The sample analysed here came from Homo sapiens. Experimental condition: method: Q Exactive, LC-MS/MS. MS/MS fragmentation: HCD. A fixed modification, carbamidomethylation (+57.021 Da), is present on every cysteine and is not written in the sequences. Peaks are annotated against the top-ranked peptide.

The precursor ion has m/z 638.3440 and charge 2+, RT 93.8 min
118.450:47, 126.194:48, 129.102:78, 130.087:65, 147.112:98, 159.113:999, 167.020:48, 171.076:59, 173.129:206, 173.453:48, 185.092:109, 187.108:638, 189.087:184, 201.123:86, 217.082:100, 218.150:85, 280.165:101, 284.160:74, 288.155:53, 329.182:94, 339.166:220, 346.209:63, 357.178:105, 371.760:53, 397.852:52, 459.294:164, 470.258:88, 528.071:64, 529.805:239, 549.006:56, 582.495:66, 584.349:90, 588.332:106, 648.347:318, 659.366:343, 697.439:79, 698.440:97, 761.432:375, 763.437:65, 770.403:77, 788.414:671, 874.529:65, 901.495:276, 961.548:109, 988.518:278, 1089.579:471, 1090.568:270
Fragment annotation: 147.11 y1 +K; 218.15 y2 +A; 346.21 y3 +Q; 459.29 y4 +L; 588.33 y5 +E; 659.37 y6 +A; 788.41 y7 +E; 901.50 y8 +L; 988.52 y9 +S; 1089.58 y10 +T; 187.11 b2 +SV; 288.16 b3 +T; 129.10 y1-H2O; 130.09 y1-NH3; 201.12 y2-NH3; 329.18 y3-NH3; 770.40 y7-H2O; 357.18 b4-H2O; 470.26 b5-H2O; 159.11 a2; 171.08 int(TS-H2O); 189.09 int(TS)
Top hit: SVTSLEAELQAK
Estimated probability: 0.99
Formula: C54H94N14O21; Calculated monoisotopic mass: 1274.6718 Da; Matched intensity: 63%; Backbone bonds with an ion: 10 of 11